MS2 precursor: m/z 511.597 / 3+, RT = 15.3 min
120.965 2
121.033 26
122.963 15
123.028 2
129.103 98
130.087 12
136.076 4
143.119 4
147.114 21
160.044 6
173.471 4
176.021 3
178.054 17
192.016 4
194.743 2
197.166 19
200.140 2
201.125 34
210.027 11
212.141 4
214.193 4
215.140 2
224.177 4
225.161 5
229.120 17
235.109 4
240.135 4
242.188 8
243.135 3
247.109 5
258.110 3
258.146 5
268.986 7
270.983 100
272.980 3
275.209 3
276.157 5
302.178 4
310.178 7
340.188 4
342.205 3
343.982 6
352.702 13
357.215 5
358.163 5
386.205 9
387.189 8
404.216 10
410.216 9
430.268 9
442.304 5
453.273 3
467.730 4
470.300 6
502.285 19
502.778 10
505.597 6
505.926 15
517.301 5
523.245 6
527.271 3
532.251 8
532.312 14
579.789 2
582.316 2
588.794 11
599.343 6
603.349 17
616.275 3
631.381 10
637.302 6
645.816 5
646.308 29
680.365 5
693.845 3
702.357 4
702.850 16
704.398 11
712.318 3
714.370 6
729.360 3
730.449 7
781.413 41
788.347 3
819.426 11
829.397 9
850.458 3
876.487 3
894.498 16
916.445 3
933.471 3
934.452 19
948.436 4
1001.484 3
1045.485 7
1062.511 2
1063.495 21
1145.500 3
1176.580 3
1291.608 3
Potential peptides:
1) KIDIEN(+0.98)DTAKQEK (high)
Calculated monoisotopic mass: 1531.7730 Da | Intensity explained: 50% | Backbone bonds with an ion: 12 of 12 | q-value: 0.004 | From protein: Sec-independent protein translocase protein TatA (E, Q1Q688) | Species: Kuenenia stuttgartiensis
Assignments: 147.114 y1 | 276.157 y2 | 404.216 y3 | 532.312 y4 | 603.349 y5 | 302.178 y5 2+ | 704.398 y6 | 352.702 y6 2+ | 819.426 y7 | 410.216 y7 2+ | 934.452 y8 | 467.730 y8 2+ | 1063.495 y9 | 532.251 y9 2+ | 1176.580 y10 | 588.794 y10 2+ | 1291.608 y11 | 646.308 y11 2+ | 702.850 y12 2+ | 242.188 b2 | 357.215 b3 | 470.300 b4 | 599.343 b5 | 714.370 b6 | 829.397 b7 | 1001.484 b9 | 693.845 b12 2+ | 129.103 y1-H2O | 130.087 y1-NH3 | 258.146 y2-H2O | 386.205 y3-H2O | 387.189 y3-NH3 | 916.445 y8-H2O | 1045.485 y9-H2O | 523.245 y9-H2O 2+ | 579.789 y10-H2O 2+ | 637.302 y11-H2O 2+ | 224.177 b2-H2O | 225.161 b2-NH3 | 340.188 b3-NH3 | 453.273 b4-NH3 | 582.316 b5-NH3 | 214.193 a2 | 442.304 a4 | 505.597 parent-H2O 3+ | 505.926 parent-NH3 3+ | 342.205 int. IDI | 358.163 int. DIE

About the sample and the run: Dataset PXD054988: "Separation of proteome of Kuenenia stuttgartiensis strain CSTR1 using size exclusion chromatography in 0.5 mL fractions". Sample species: Candidatus Kuenenia stuttgartensis. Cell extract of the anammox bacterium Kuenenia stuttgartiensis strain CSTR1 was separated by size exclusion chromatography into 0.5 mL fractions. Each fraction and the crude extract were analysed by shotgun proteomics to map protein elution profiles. Proteins were cut into peptides with trypsin. MS/MS on Orbitrap Fusion, fragmentation by HCD.